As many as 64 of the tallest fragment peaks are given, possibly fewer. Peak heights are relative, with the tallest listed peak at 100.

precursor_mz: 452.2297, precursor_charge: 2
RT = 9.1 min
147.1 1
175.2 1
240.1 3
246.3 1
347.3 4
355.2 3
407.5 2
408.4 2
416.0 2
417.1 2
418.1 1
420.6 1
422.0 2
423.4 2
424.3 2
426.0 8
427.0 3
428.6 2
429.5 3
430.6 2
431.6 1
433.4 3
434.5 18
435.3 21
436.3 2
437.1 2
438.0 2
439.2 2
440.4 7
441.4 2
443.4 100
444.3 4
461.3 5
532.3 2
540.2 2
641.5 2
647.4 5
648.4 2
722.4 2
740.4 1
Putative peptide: QQDANTVK - 99%
Modified residues: none
Molecular formula: C36H62N12O15
Precursor error: -1.0 ppm
Bond coverage: 4 of 7
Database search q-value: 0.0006
Observed mass: 902.445 Da
Peaks accounted for:
147.1 1 [unassigned]
175.2 1 [unassigned]
240.1 3 [b2-NH3+]
246.3 1 [unassigned]
347.3 4 [y3+]
355.2 3 [b3-NH3+]
407.5 2 [unassigned]
408.4 2 [unassigned]
416.0 2 [unassigned]
417.1 2 [unassigned]
418.1 1 [unassigned]
420.6 1 [unassigned]
422.0 2 [unassigned]
423.4 2 [unassigned]
424.3 2 [unassigned]
426.0 8 [unassigned]
427.0 3 [unassigned]
428.6 2 [unassigned]
429.5 3 [unassigned]
430.6 2 [unassigned]
431.6 1 [unassigned]
433.4 3 [unassigned]
434.5 18 [unassigned]
435.3 21 [unassigned]
436.3 2 [unassigned]
437.1 2 [unassigned]
438.0 2 [unassigned]
439.2 2 [unassigned]
440.4 7 [unassigned]
441.4 2 [unassigned]
443.4 100 [precursor-H2O++]
444.3 4 [unassigned]
461.3 5 [y4+]
532.3 2 [y5+]
540.2 2 [unassigned]
641.5 2 [unassigned]
647.4 5 [y6+]
648.4 2 [y6+ isotope]
722.4 2 [unassigned]
740.4 1 [unassigned]

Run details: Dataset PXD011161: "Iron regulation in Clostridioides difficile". Organism of origin: Clostridioides difficile 050-P50-2011. The protease used was trypsin. Acquired on LTQ Orbitrap Elite with CID. Fragment tolerance: 0.5 m/z.